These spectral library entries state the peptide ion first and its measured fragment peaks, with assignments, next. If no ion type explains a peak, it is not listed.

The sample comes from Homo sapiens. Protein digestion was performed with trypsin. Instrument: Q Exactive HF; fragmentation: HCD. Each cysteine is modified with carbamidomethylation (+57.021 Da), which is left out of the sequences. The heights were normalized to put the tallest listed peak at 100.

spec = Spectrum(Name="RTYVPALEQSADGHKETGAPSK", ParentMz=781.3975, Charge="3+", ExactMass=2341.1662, mz_values=[234.145, 244.094, 331.198, 506.266, 520.290, 599.289, 688.378, 689.355, 775.388, 775.724, 801.465, 817.438, 827.426, 930.512, 997.494, 1006.499, 1011.520, 1058.556, 1126.561, 1197.596, 1284.626, 1331.662, 1388.691], intensity_values=[22, 23, 100, 32, 50, 22, 61, 33, 50, 96, 50, 29, 26, 59, 22, 91, 23, 20, 26, 22, 28, 51, 26], ion=["y2", "internal ADG", "y3", "y10++", "b4", "y12++", "b6", "y7", "parent-H2O+++", "parent-NH3+++", "b7", "y8", "b15++", "b8", "b19-H2O++", "b19++", "y10", "b9", "y11", "y12", "y13", "b12", "b13"])
Match probability: 99%

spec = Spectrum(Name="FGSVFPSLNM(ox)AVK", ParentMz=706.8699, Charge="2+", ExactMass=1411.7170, mz_values=[120.081, 129.102, 147.113, 159.113, 169.097, 173.128, 187.108, 201.123, 205.097, 226.119, 244.129, 274.119, 292.129, 363.204, 373.189, 391.196, 438.235, 520.253, 578.296, 778.415, 811.467, 875.466, 958.536, 1022.535], intensity_values=[38, 18, 10, 8, 6, 6, 5, 6, 16, 9, 6, 27, 26, 15, 15, 10, 10, 5, 5, 11, 49, 100, 23, 33], ion=["immonium F", "y1-H2O", "y1", "internal SV-CO", "internal SV-H2O", "internal SL-CO", "internal SV", "internal SL", "b2", "internal GSV-H2O", "internal GSV", "b3-H2O", "b3", "a4", "b4-H2O", "b4", "y8++", "b5-H2O", "y5", "y7", "y8-CH4SO", "y8", "y9-CH4SO", "y9"])
Match probability: 99%

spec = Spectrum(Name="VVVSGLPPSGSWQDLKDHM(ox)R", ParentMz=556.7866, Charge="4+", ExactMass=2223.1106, mz_values=[171.149, 175.118, 199.144, 244.129, 258.146, 357.214, 395.216, 408.210, 442.269, 459.215, 524.913, 574.238, 638.333, 694.820, 706.335, 729.333, 738.339, 754.865, 777.852, 786.866, 803.391, 803.893, 826.379, 835.390, 866.445], intensity_values=[100, 18, 67, 29, 20, 39, 23, 15, 15, 31, 26, 19, 15, 17, 25, 19, 50, 76, 22, 93, 50, 54, 24, 74, 18], ion=["a2", "y1", "b2", "internal KD", "internal SGL", "internal DLK", "y3-CH4SO", "y6++", "b5", "y3", "y13+++", "y4", "y5-CH4SO", "y11++", "y12-CH4SO++", "y12-H2O++", "y12++", "y13-CH4SO++", "y13-H2O++", "y13++", "y14-CH4SO++", "y14-CH4SO++ M+1", "y14-H2O++", "y14++", "y7-CH4SO"])
Match probability: 99%